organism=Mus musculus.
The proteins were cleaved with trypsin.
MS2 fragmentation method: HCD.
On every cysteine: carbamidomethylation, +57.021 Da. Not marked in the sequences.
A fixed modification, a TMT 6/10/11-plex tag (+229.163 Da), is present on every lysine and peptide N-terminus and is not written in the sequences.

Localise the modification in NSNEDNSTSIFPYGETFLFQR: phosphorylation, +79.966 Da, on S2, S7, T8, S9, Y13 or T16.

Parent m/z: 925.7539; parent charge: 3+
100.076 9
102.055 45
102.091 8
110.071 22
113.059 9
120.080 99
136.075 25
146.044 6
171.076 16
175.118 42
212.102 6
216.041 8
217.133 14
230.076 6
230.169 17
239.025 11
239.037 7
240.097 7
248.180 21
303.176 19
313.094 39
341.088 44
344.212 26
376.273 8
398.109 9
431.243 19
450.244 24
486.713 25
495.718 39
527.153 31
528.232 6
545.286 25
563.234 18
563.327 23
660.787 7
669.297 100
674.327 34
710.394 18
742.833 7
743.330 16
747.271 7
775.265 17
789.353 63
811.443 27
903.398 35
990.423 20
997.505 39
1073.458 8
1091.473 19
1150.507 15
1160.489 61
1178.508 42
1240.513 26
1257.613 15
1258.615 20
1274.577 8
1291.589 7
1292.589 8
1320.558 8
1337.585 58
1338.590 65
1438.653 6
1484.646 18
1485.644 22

The residue carrying it is Y13: NSNEDNSTSIFPY(+79.97)GETFLFQR. A modification at Y13 accounts for y6 at 811.443 and y8 at 997.505, whereas one at T16 does not. Putting the modification on Y13 matches y10²⁺ at 669.297, b9 at 1178.508 and y10 at 1337.585; putting it on S9 does not. Compatible with y10²⁺ at 669.297, b9 at 1178.508 and y10 at 1337.585: Y13. Not compatible: T8.

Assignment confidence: 0.99
Peaks accounted for:
y10²⁺ 669.297
imm. F 120.080
y10 isotope 1338.590
b5 789.353
b9-H2O 1160.489
y10 1337.585
imm. E 102.055
internal PY(+79.97) 341.088
b9 1178.508
y1 175.118
y8 997.505
internal PY(+79.97)-CO 313.094
b6 903.398
b4 674.327
internal PY(+79.97)GE 527.153
y6 811.443
b1 344.212
b3 545.286
imm. Y 136.075
y3 450.244
y4 563.327
y11 isotope 1485.644
b7 990.423
y2 303.176
b8 1091.473
b2 431.243
y5 710.394
y11 1484.646
whole tag 230.169
internal PY(+79.97)GETF 775.265
a9 1150.507
internal PY(+79.97)G 398.109
y10-NH3 1320.558
b8-H2O 1073.458
b10 isotope 1292.589
imm. Y(ph) 216.041
y10-NH3²⁺ 660.787
b10 1291.589
y11²⁺ 742.833
b11 1438.653
internal DN 230.076